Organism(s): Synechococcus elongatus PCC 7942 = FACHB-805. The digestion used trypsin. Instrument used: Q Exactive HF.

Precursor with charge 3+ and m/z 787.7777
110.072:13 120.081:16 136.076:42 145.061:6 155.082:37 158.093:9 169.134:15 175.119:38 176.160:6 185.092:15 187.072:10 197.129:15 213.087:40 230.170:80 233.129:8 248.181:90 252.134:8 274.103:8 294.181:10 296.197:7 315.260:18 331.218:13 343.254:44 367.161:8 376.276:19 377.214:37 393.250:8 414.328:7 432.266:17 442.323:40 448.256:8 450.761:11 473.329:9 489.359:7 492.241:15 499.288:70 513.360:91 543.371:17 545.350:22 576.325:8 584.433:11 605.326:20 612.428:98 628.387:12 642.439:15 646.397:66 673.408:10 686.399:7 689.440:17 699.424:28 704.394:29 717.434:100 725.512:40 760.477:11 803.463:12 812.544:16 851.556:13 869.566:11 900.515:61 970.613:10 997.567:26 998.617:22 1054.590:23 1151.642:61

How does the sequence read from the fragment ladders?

For precursor m/z 787.7777 and charge 3+: neutral mass 2360.311 Da.

Start at 19.018 (water plus a proton) and follow the y series from the C-terminus:
y1 175.119: +156.101 = R
y3 377.214: +202.095 = perhaps A + M, or T + T (order unknown)
y4 492.241: +115.027 = D
y5 605.326: +113.085 = L/I
y6 704.394: +99.068 = V
y7 803.463: +99.069 = V
y8 900.515: +97.052 = P
y9 997.567: +97.052 = P
y10 1054.590: +57.023 = G
y11 1151.642: +97.052 = P
From the final y ion to the whole peptide (MH+): 1209.68 = a stretch that the mass alone does not identify

From the N-terminus, the b series, with one proton (1.007) as its origin:
b1 343.254: +342.247 = L/I with the terminal +229.16
b2 442.323: +99.069 = V
b3 513.360: +71.037 = A
b4 612.428: +99.068 = V
b5 725.512: +113.084 = L/I
b6 812.544: +87.032 = S
b7 869.566: +57.022 = G
b8 998.617: +129.051 = E

From b 998.617, y 1151.642 and the neutral mass: 212.07 = perhaps D + P (order unknown)

That gives [+229.1629]-LVAVLSGE<212.07>PGPPVVLD<202.095>R; these steps do not settle the rest. I and L are not distinguished.

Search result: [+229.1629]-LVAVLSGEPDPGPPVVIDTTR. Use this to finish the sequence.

Gap 212.07 -> PD (212.080)
Gap 202.095 -> TT (202.095)
The whole peptide comes to 2360.315 Da, against 2360.311 measured.

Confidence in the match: secure, 99%
Marked peaks: y1 = 175.119; y3 = 377.214; y4 = 492.241; y5 = 605.326; y6 = 704.394; y7 = 803.463; y8 = 900.515; y8^2 = 450.761; y9 = 997.567; y9^2 = 499.288; y10 = 1054.590; y11 = 1151.642; y11^2 = 576.325; b1 = 343.254; b2 = 442.323; b3 = 513.360; b4 = 612.428; b5 = 725.512; b6 = 812.544; b7 = 869.566; b8 = 998.617; y1-NH3 = 158.093; b7-H2O = 851.556; a1 = 315.260; a2 = 414.328; a4 = 584.433; a8 = 970.613; int SG = 145.061; int PG = 155.082; int PV-CO = 169.134; int PD-CO = 185.092; int GE = 187.072; int PV = 197.129; int PD = 213.087; int PGP = 252.134; int SGE = 274.103; int PPV = 294.181; int PVV = 296.197; int PDPG = 367.161; int PPVV = 393.250; int PGPPV = 448.256; tag ion = 230.170